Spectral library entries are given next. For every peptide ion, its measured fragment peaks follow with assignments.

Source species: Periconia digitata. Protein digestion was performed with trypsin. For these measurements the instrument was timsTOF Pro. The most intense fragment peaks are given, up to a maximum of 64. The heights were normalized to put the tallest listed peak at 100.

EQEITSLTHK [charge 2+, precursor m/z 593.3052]
240.094	5	b2-18
258.105	3	b2
266.157	1	y2-18
284.168	3	y2
341.140	2	?
352.111	4	?
369.136	16	b3-18
371.129	1	?
385.215	7	y3
387.148	8	b3
419.185	1	?
436.214	2	?
437.202	2	?
454.225	6	?
472.236	1	a4
482.220	5	b4-18
498.298	4	y4
500.227	3	b4
519.779	3	y9-18^2
522.256	1	?
540.268	3	?
548.230	2	?
558.279	3	?
565.256	1	?
567.296	5	?
575.292	5	?
583.270	4	b5-18
584.800	4	parent-17^2
585.319	31	y5
625.357	1	?
635.270	2	?
650.359	2	?
652.337	3	?
668.366	7	y6-18
671.337	2	?
686.378	81	y6
765.379	1	?
781.448	2	y7-18
782.417	4	?
799.463	39	y7
802.410	1	?
884.436	2	b8-18
910.495	11	y8-18
928.373	4	?
928.507	52	y8
955.434	2	?
1004.480	1	?
1021.501	2	b9-18
1022.488	2	b9-17
1039.539	15	y9-17
1056.565	6	y9
1131.494	4	?
1137.441	2	?
1150.567	22	?
1167.586	100	?
1185.596	60	parent
Estimated confidence: near certain, 99%